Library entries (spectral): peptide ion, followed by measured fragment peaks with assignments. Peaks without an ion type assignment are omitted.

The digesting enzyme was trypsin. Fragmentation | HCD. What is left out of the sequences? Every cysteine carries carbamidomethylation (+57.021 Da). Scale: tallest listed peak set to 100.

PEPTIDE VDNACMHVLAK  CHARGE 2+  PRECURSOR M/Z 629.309
147.112 63 y1
158.092 17 internal NA-CO
186.087 16 internal NA
187.107 56 a2
200.140 15 y2-H2O
201.124 10 y2-NH3
215.102 76 b2
218.150 78 y2
230.077 27 internal DN
301.114 22 internal DNA
329.145 64 b3
331.234 78 y3
368.176 28 internal MHV
400.182 18 b4
429.137 28 internal CMH
430.302 26 y4
522.261 21 y9(2+)
528.204 22 internal CMHV
567.361 50 y5
579.776 46 y10(2+)
698.402 85 y6
828.318 78 b7
858.434 100 y7
927.389 28 b8
929.468 45 y8
1043.517 26 y9
1158.551 16 y10
How sure: firm, 99%

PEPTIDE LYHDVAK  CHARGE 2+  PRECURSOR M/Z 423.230
147.112 34 y1
187.108 3 internal DV-CO
200.139 3 y2-H2O
201.122 2 y2-NH3
215.102 7 internal DV
218.149 23 y2
249.159 69 a2
253.092 67 internal HD
273.134 6 internal YH-CO
277.153 7 b2
285.155 58 y5(2+)
301.129 22 internal YH
317.217 28 y3
352.160 45 internal HDV
366.687 34 y6(2+)
396.204 6 b3-H2O
414.213 16 b3
416.155 33 internal YHD
432.243 44 y4
515.222 15 internal YHDV
529.240 26 b4
551.294 10 y5-H2O
569.302 100 y5
600.315 3 a5
628.308 10 b5
699.342 4 b6
715.344 2 y6-NH3
732.366 42 y6
How sure: firm, 99%

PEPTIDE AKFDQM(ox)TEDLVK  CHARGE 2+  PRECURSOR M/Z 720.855
147.113 100 y1
183.111 12 b2-NH3
200.138 89 b2
246.180 31 y2
347.209 18 b3
359.264 50 y3
462.240 19 b4
474.294 20 y4
688.856 83 p-CH4SO(2+)
704.383 29 y6
979.487 28 y8
1030.500 30 y9-CH4SO
1082.440 56 b9
1094.514 29 y9
1177.573 93 y10-CH4SO
1241.563 80 y10
How sure: firm, 99%